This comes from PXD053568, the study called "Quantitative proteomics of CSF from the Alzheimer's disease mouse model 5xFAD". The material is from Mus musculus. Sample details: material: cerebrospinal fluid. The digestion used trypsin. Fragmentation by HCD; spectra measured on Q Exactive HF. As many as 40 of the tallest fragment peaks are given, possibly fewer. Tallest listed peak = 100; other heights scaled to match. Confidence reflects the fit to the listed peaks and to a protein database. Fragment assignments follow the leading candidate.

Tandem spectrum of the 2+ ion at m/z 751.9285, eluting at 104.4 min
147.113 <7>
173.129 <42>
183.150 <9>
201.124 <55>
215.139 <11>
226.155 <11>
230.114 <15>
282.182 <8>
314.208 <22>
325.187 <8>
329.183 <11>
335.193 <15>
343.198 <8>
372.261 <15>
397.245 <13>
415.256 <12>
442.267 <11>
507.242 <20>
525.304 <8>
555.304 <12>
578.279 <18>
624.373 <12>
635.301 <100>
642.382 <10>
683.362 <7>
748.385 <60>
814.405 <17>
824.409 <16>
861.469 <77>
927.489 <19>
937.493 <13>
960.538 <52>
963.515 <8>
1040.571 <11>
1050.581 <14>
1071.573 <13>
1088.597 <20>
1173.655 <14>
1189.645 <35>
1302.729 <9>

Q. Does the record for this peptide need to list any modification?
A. No, none.

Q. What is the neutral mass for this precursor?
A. The expression (m/z − 1.00728) × 2 evaluates to 1501.842 Da.

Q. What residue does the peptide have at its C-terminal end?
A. Lysine (K)

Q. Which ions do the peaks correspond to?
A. 147.113: y1; 173.129: a2; 201.124: b2; 215.139: internal LT; 230.114: internal TQ; 314.208: b3; 325.187: internal LTQ-H2O; 329.183: internal TQV; 335.193: y3; 343.198: internal LTQ; 397.245: b4-H2O; 415.256: b4; 442.267: internal LTQV; 507.242: y5; 525.304: b5-H2O; 578.279: y6; 624.373: b6-H2O; 635.301: y7; 642.382: b6; 748.385: y8; 861.469: y9; 960.538: y10; 1071.573: y11-NH3; 1088.597: y11; 1189.645: y12; 1302.729: y13

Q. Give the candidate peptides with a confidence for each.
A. SLLTQVLLGAGDSTK [high, 99%]

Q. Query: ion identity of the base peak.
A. m/z: 635.301 | Ion: y7 | Description: the last 7 residues (GAGDSTK), charge 1+

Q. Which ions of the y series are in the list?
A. y1, y3, y5, y6, y7, y8, y9, y10, y11, y12 and y13.

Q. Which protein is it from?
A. Plasma protease C1 inhibitor (Serping1, P97290), residues 181 to 195.

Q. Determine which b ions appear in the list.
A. b2, b3, b4 and b6.